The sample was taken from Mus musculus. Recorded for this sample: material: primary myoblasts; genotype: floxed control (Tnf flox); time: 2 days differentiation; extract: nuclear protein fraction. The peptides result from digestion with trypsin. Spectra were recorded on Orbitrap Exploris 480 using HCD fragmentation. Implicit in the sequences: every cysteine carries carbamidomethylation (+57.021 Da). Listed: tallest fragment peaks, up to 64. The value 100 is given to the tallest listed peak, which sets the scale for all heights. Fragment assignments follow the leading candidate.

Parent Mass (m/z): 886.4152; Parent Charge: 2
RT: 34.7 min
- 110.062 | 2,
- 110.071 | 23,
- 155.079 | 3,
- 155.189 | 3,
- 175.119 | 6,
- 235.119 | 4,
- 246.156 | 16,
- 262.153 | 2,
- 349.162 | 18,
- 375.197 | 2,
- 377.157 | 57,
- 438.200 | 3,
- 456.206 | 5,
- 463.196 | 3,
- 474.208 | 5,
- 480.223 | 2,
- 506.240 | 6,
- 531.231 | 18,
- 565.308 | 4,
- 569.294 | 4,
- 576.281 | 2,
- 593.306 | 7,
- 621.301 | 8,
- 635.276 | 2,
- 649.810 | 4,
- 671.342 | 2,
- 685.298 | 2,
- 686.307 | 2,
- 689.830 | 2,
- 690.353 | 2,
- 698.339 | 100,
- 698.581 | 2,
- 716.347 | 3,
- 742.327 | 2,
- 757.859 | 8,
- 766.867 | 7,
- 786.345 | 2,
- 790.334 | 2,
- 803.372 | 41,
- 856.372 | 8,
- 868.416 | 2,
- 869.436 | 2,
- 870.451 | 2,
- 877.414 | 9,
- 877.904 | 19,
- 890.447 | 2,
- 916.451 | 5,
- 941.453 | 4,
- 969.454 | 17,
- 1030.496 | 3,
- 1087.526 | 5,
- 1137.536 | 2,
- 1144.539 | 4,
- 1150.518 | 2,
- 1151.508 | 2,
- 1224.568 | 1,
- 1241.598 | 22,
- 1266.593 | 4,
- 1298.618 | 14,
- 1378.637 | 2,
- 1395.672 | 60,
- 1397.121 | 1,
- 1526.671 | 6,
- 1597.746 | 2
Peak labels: 175.119 [y1 +R], 246.156 [y2 +A], 375.197 [y3 +E], 506.240 [y4 +M], 635.276 [y5 +E], 803.372 [y7 +PA], 916.451 [y8 +I], 1030.496 [y9 +N], 1087.526 [y10 +G], 1144.539 [y11 +G], 1241.598 [y12 +P], 621.301 [y12²⁺], 1298.618 [y13 +G], 649.810 [y13²⁺], 1395.672 [y14 +P], 698.339 [y14²⁺], 766.867 [y15²⁺ +H], 377.157 [b3 +[-17.0265]-QQH], 474.208 [b4 +P], 531.231 [b5 +G], 685.298 [b7 +PG], 742.327 [b8 +G], 856.372 [b9 +N], 969.454 [b10 +I], 1137.536 [b12 +PA], 1266.593 [b13 +E], 1526.671 [b15 +ME], 786.345 [y7-NH3], 1224.568 [y12-NH3], 1378.637 [y14-NH3], 689.830 [y14-NH3²⁺], 757.859 [y15-H2O²⁺], 349.162 [a3], 941.453 [a10], 877.414 [parent-H2O²⁺], 877.904 [parent-NH3²⁺], 235.119 [internal HP], 480.223 [internal PGPGGN], 110.071 [imm. H]
Candidate peptides: {"[-17.0265]-QQHPGPGGNIPAEMEAR": "high"}
Mods: cyclisation to pyroglutamate on the N-terminus; Elemental formula: C74H114N24O25S; Calculated mass: 1770.8108 Da; Error: +2.9 ppm; Matched intensity: 89%; Cleavages seen: 14 of 16; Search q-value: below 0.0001; Source protein: AHNAK nucleoprotein 2 (Ahnak2, A0A7N9VR94); Position in protein: 3058-3074; Protein's organism: Mus musculus; Order not fixed by the main ion series: Q1-Q2, P11-A12